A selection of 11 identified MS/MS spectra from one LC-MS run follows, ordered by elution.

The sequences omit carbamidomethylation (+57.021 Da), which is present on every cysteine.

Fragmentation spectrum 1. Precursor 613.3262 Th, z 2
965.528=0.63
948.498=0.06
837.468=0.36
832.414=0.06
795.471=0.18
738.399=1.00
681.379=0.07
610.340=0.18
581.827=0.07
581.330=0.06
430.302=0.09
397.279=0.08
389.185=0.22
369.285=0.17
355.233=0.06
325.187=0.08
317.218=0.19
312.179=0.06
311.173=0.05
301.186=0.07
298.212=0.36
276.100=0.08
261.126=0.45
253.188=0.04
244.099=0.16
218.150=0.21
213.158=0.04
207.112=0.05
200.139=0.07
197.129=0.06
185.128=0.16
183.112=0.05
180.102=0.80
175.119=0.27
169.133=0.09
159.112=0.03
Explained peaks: 175.119 is y1 +R; 312.179 is y2 +H; 610.340 is y5 +ANL; 681.379 is y6 +A; 738.399 is y7 +G; 837.468 is y8 +V; 965.528 is y9 +Q; 261.126 is b2 +LM(ox); 389.185 is b3 +Q; 948.498 is y9-NH3; 197.129 is b2-CH4SO; 325.187 is b3-CH4SO; 581.330 is precursor-CH4SO++; 276.100 is int(M(ox)Q); 581.827 is precursor-CH4SO++ isotope
Suggested sequence: LM(ox)QVGAANLHR
Confidence: firm
Next best: none
PTMs: oxidation on M2; Formula: C51H88N18O15S; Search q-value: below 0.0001

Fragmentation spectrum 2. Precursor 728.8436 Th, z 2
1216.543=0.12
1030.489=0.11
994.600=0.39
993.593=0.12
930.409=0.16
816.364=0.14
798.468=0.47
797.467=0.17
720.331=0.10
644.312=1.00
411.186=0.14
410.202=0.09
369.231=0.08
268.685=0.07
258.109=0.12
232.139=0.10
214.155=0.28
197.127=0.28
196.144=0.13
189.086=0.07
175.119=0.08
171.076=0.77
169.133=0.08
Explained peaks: 175.119 is y1 +R; 232.139 is y2 +G; 644.312 is y5 +PWE; 816.364 is y7 +GD; 930.409 is y8 +N; 410.202 is b4-H2O; 411.186 is b4-NH3; 214.155 is a2; 720.331 is precursor-NH3++
Suggested sequence: QLADVNGDPWEGR
Confidence: good
Next best: none
PTMs: none; Formula: C62H93N19O22; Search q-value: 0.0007

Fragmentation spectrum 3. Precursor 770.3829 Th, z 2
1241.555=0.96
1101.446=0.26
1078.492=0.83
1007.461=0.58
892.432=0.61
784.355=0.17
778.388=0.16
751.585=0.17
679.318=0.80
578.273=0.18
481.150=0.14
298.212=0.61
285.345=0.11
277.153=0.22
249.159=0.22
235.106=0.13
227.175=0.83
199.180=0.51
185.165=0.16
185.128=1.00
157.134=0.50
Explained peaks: 578.273 is y5; 679.318 is y6 +T; 778.388 is y7 +V; 892.432 is y8 +N; 1007.461 is y9 +D; 1078.492 is y10 +A; 1241.555 is y11 +Y; 185.128 is b2 +AI; 298.212 is b3 +L; 157.134 is a2; 199.180 is int(IL-CO); 227.175 is int(IL); 235.106 is int(YA); 249.159 is int(LY-CO); 277.153 is int(LY)
Suggested sequence: AILYADNVTGSMQR at M+1
Confidence: good
Next best: none
PTMs: none; Formula: C65H107N19O22S

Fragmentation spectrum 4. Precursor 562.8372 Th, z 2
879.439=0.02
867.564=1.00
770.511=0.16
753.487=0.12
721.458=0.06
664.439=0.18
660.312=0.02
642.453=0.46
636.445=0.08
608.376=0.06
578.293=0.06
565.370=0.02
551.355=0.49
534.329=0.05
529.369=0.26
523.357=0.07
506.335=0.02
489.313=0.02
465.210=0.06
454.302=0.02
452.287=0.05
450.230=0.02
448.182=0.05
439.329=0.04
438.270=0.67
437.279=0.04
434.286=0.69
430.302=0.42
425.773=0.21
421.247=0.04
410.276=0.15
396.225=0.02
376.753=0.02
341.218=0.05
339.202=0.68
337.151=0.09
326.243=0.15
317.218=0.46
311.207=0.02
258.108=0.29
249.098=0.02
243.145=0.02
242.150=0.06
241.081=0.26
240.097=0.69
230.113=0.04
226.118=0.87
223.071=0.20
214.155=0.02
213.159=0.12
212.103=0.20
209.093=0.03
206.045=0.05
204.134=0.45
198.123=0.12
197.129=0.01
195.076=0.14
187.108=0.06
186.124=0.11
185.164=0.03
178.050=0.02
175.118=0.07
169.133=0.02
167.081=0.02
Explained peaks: 204.134 is y2 +GK; 317.218 is y3 +L; 430.302 is y4 +I; 529.369 is y5 +V; 642.453 is y6 +L; 770.511 is y7 +Q; 867.564 is y8 +P; 434.286 is y8++; 258.108 is b2 +EQ; 186.124 is y2-H2O; 187.108 is y2-NH3; 753.487 is y7-NH3; 425.773 is y8-NH3++; 240.097 is b2-H2O; 241.081 is b2-NH3; 337.151 is b3-H2O; 465.210 is b4-H2O; 578.293 is b5-H2O; 230.113 is a2; 185.164 is int(LV-CO); 198.123 is int(QP-CO); 213.159 is int(LV); 214.155 is int(QL-CO); 226.118 is int(QP); 242.150 is int(QL); 326.243 is int(LVI); 339.202 is int(PQL); 341.218 is int(QLV); 438.270 is int(PQLV); 439.329 is int(LVIL); 454.302 is int(QLVI); 551.355 is int(PQLVI); 664.439 is int(PQLVIL)
Suggested sequence: EQPQLVILGK
Confidence: firm
Next best: none
PTMs: none; Formula: C51H89N13O15; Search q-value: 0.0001

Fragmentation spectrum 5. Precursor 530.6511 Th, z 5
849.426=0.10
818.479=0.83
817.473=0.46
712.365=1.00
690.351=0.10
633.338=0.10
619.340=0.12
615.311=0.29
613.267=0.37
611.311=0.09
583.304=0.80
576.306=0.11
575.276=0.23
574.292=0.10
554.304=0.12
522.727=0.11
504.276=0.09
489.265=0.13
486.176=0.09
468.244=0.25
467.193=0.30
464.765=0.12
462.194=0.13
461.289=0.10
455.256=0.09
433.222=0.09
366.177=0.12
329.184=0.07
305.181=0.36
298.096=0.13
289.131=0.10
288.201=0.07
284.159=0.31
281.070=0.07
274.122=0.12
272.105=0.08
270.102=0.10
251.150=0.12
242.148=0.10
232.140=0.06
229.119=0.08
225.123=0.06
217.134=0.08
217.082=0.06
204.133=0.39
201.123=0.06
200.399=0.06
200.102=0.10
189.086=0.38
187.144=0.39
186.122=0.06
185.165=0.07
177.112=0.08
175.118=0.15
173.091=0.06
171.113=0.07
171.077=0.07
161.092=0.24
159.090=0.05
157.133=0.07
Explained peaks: 204.133 is y2 +GK; 305.181 is y3 +T; 468.244 is y4 +Y; 615.311 is y5 +F; 712.365 is y6 +P; 849.426 is y7 +H; 613.267 is y10++ +SEC; 189.086 is b2 +ST; 583.304 is b10++; 186.122 is y2-H2O; 171.077 is b2-H2O; 284.159 is b3-H2O; 574.292 is b10-H2O++; 161.092 is a2; 201.123 is int(LD-CO); 217.082 is int(SE); 229.119 is int(LD); 251.150 is int(IH); 270.102 is int(CH-CO); 274.122 is int(LC); 289.131 is int(CK); 298.096 is int(CH); 366.177 is int(HLD); 461.289 is int(PIHL)
Suggested sequence: STLCKPIHLDVCSECHPFYTGK
Confidence: good
Next best: none
PTMs: only the fixed ones; Formula: C115H177N31O35S3; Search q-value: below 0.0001

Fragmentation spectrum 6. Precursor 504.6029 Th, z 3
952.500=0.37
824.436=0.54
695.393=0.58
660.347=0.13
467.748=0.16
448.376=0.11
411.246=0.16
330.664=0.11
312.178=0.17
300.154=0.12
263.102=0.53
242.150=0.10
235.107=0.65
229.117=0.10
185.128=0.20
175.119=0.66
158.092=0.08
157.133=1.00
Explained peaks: 175.119 is y1 +R; 312.178 is y2 +H; 411.246 is y3 +V; 695.393 is y6 +NGL; 824.436 is y7 +E; 952.500 is y8 +Q; 185.128 is b2 +AL; 300.154 is b3 +D; 158.092 is y1-NH3; 467.748 is y8-H2O++; 660.347 is b12-H2O++; 157.133 is a2; 229.117 is int(LD); 235.107 is int(DF-CO); 242.150 is int(LQ); 263.102 is int(DF)
Suggested sequence: ALDFLQENGLVHR
Confidence: firm
Next best: none
PTMs: none; Formula: C67H106N20O20; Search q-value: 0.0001

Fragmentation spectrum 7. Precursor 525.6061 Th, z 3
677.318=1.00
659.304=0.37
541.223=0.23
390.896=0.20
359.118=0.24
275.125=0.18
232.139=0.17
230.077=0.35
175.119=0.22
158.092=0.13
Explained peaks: 175.119 is y1 +R; 232.139 is y2 +G; 677.318 is y6; 230.077 is b2 +ND; 359.118 is b3 +E; 158.092 is y1-NH3; 659.304 is y6-H2O; 541.223 is b5-H2O
Suggested sequence: NDEVTLIINTTEGR
Confidence: good
Next best: none
PTMs: none; Formula: C65H111N19O26; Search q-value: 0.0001

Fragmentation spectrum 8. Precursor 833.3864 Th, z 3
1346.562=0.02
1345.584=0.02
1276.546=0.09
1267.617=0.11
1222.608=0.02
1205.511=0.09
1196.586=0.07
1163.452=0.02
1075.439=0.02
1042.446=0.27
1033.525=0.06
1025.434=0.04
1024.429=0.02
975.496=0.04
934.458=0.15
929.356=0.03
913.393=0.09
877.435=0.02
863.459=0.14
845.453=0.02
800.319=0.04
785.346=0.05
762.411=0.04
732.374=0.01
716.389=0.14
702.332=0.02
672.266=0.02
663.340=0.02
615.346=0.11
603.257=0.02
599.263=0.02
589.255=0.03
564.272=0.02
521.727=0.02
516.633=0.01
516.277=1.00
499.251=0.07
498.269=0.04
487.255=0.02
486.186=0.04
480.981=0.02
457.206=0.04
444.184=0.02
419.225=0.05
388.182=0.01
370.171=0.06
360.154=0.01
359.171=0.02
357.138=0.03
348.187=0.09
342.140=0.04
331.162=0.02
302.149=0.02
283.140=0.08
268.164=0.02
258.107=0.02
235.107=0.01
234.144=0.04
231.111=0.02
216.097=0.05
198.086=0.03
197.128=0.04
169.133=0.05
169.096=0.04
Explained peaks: 234.144 is y2 +SK; 348.187 is y3 +N; 419.225 is y4 +A; 516.277 is y5 +P; 615.346 is y6 +V; 716.389 is y7 +T; 863.459 is y8 +F; 1222.608 is y12; 268.164 is b3 +LPG; 599.263 is b6 +SDE; 785.346 is b7 +W; 913.393 is b8 +Q; 1042.446 is b9 +E; 1205.511 is b10 +Y; 1276.546 is b11 +A; 331.162 is y3-NH3; 498.269 is y5-H2O; 499.251 is y5-NH3; 845.453 is y8-H2O; 487.255 is y9-H2O++; 1024.429 is b9-H2O; 1346.562 is b12-NH3; 169.096 is int(PA); 169.133 is int(VP-CO); 197.128 is int(VP); 198.086 is int(SQ-H2O); 216.097 is int(SQ); 235.107 is int(YA); 258.107 is int(QE); 283.140 is int(PAN); 357.138 is int(PGSD); 370.171 is int(PANS); 444.184 is int(EWQ); 672.266 is int(PGSDEW)
Suggested sequence: LPGSDEWQEYASGSQFTVPANSK
Confidence: firm
Next best: none
PTMs: none; Formula: C110H160N28O39; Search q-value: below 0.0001

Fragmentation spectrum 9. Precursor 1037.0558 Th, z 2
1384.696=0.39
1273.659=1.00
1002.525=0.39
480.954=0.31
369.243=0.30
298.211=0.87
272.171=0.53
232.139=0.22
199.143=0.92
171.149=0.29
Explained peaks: 232.139 is y2 +GR; 1002.525 is y10; 199.143 is b2 +VV; 298.211 is b3 +V; 171.149 is a2
Suggested sequence: VVVVAGFQGVDGNGNITTLGR
Confidence: good
Next best: none
PTMs: none; Formula: C90H149N27O29; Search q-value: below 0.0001

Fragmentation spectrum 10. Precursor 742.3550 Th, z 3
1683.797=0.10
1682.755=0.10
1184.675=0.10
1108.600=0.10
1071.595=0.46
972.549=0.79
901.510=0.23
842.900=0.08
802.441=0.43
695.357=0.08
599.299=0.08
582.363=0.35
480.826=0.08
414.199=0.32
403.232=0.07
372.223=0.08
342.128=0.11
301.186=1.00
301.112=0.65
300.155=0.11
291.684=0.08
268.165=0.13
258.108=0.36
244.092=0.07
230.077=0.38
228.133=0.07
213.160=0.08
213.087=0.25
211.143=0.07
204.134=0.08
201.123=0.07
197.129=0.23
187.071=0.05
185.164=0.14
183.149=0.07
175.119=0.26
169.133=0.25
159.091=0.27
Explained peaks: 204.134 is y2 +GK; 301.186 is y3 +P; 372.223 is y4 +A; 582.363 is y6 +PL; 291.684 is y6++; 213.160 is b2 +LV; 185.164 is a2; 342.128 is int(PDE); 159.091 is immonium W
Suggested sequence: LVWNWDSGNPDETEPLAPGK
Confidence: good
Next best: none
PTMs: none; Formula: C100H145N25O33; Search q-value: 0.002

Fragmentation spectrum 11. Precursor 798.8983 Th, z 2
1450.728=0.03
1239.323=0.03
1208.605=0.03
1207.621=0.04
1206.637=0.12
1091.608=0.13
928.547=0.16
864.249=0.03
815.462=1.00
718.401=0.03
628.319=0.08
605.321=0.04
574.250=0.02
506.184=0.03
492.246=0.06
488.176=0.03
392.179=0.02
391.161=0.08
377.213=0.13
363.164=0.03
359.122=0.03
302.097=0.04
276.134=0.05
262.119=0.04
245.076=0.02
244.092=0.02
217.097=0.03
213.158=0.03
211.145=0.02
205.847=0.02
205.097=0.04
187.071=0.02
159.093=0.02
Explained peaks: 377.213 is y3 +TTR; 492.246 is y4 +D; 605.321 is y5 +I; 718.401 is y6 +L; 815.462 is y7 +P; 928.547 is y8 +L; 1091.608 is y9 +Y; 1206.637 is y10 +D; 205.097 is b2 +FG; 262.119 is b3 +G; 391.161 is b4 +E; 506.184 is b5 +D; 488.176 is b5-H2O; 363.164 is a4; 187.071 is int(GE); 211.145 is int(LP); 244.092 is int(GGE); 245.076 is int(ED); 302.097 is int(GED); 359.122 is int(GGED); 392.179 is int(DYL)
Suggested sequence: FGGEDYLPLIDTTR
Confidence: firm
Next best: none
PTMs: none; Formula: C72H109N17O24; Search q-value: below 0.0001

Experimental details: organism=Pseudomonas aeruginosa PAO1. Proteomic study of how zinc availability affects Pseudomonas aeruginosa, comparing cultures grown in M9 minimal medium with or without 14.2 µM added Zn2+. Strain MPAO1 and a cntM knockout unable to make the zinc-complexing metabolite pseudopaline were used, with biological triplicates analysed by both DDA and DIA. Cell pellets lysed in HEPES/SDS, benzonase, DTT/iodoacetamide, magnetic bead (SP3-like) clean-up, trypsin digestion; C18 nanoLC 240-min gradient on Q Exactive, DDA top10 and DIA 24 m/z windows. Sample details: material: cells; medium: M9 minimal medium; time: 16 h (mid-log phase). The enzyme used for digestion was trypsin. Acquisition was done on Q Exactive.